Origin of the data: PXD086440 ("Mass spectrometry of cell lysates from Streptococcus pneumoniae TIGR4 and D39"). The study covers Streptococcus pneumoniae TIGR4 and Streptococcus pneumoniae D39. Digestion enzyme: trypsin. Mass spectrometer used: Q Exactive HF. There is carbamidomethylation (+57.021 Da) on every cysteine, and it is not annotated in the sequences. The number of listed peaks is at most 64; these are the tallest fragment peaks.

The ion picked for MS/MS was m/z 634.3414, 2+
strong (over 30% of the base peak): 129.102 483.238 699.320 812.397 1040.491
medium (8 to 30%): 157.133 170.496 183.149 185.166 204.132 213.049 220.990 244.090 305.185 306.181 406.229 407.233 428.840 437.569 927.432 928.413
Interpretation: KVIDISEHNGR
Conf.: probable
Other candidates: none
Elemental formula: C53H90N18O18; Precursor error: +0.2 ppm; Bonds covered: 4 of 10; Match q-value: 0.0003; Source protein: Lysozyme (lytC, A0A0H2XFA2); Position in protein: 292-302; Neutral mass: 1266.668 Da
Peak identities: 483.238 y4 | 699.320 y6 +SE | 812.397 y7 +I | 927.432 y8 +D